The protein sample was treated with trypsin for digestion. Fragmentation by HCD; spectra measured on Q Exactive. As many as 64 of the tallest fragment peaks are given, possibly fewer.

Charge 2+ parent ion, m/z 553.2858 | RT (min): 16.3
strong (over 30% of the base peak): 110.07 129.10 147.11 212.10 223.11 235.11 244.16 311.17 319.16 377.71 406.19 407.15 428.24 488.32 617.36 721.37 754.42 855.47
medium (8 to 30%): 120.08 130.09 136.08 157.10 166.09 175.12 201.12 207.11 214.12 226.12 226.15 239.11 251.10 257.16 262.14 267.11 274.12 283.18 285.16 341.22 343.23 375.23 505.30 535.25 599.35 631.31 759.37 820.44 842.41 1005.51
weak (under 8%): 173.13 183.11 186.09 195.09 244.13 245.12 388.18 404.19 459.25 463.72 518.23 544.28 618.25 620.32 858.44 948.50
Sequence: SYTHELISR
P(correct): 99%
Elemental formula: C48H76N14O16
Monoisotopic mass: 1104.5564 Da
Matched intensity: 32%
Bonds covered: 6 of 8
Measured neutral mass: 1104.557 Da
Order taken from the database: S1-Y2, I7-S8
Interpreted peaks:
110.07: imm(H)
136.08: imm(Y)
175.12: y1
223.11: a2
245.12: y2-NH3
251.10: b2
375.23: y3
377.71: y6 2+
428.24: y7 2+
488.32: y4
544.28: precursor-H2O 2+
599.35: y5-H2O
617.36: y5
618.25: b5
754.42: y6
855.47: y7